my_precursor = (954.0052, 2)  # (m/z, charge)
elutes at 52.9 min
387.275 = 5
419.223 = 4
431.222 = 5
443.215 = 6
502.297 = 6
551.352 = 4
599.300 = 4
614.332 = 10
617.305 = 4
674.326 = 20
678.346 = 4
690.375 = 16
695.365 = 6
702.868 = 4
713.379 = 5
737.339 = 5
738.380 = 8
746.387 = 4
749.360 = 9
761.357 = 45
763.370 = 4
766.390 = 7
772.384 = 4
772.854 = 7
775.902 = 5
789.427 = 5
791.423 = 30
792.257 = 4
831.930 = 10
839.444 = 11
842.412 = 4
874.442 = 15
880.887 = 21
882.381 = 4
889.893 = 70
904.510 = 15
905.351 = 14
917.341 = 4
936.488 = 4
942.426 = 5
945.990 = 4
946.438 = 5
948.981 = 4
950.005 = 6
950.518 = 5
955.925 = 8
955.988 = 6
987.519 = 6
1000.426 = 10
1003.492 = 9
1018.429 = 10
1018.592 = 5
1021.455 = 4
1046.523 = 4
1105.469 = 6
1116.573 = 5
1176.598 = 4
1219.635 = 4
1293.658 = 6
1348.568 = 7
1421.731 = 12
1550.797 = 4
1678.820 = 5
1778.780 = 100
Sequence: MILQQM(ox)ELITSTDVIR [98%]
Monoisotopic mass: 1905.9904 Da
Matched intensity: 27%
Cleavages seen: 9 of 15
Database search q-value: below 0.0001
Peaks accounted for:
387.275 → y3 +VIR
502.297 → y4 +D
690.375 → y6 +ST
791.423 → y7 +T
904.510 → y8 +I
1293.658 → y11 +M(ox)EL
1421.731 → y12 +Q
831.930 → y14²⁺ +LQ
614.332 → b5
761.357 → b6 +M(ox)
1003.492 → b8 +EL
1116.573 → b9 +I
702.868 → y12-NH3²⁺
766.390 → y13-H2O²⁺

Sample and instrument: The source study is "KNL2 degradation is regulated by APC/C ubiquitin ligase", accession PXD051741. The sample was prepared from Arabidopsis thaliana. Conditions of this sample: extract: IgG bead affinity purification, in-gel tryptic digest. The protease used was trypsin. Mass spectrometer used: maXis.